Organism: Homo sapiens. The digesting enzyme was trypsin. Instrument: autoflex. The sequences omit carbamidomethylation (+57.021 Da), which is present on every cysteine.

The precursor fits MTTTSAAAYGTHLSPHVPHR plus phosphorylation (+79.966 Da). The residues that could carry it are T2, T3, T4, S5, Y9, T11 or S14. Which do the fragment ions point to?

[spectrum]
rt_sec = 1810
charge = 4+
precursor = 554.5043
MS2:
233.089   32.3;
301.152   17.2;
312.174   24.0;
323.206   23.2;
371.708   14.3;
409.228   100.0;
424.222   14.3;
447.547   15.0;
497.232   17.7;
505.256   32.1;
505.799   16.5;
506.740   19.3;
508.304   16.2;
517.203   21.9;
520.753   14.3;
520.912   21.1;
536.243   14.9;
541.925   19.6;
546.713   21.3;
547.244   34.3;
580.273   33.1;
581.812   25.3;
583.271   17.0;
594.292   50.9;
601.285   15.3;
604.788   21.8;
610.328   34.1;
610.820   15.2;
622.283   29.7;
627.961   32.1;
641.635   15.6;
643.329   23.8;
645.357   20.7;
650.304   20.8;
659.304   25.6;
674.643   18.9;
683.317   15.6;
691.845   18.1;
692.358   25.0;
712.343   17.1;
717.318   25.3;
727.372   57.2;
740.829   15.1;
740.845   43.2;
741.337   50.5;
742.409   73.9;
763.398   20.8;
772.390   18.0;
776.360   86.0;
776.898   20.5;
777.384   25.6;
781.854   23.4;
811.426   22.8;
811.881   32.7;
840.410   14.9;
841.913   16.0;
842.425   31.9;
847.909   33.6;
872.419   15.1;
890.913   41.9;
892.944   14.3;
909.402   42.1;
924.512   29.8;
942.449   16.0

Assigned site S14: MTTTSAAAYGTHLS[Phospho]PHVPHR. The ion evidence from y9^2 at 580.273 and y7 at 909.402 matches a modified S14 and not a modification on T11. For y9^2 at 580.273, y11^2 at 659.304 and y7 at 909.402, S14 gives a match and placement on Y9 gives none. Localization to S14 is in line with y12^2 at 740.845, y13^2 at 776.360 and y7 at 909.402; localization to S5 is not.

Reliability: secure
Fragment ions:
  312.17 y2
  409.23 y3
  508.30 y4
  645.36 y5
  742.41 y6
  371.71 y6^2
  909.40 y7
  580.27 y9^2
  659.30 y11^2
  740.85 y12^2
  776.36 y13^2
  811.88 y14^2
  890.91 y16^2
  627.96 y17^3
  811.43 y7-H3PO4
  924.51 y8-H3PO4
  581.81 y10-H3PO4^2
  622.28 y10-NH3^2
  610.33 y11-H3PO4^2
  650.30 y11-H2O^2
  691.85 y12-H3PO4^2
  727.37 y13-H3PO4^2
  841.91 y16-H3PO4^2
  717.32 b8-H2O
  301.15 int SAAA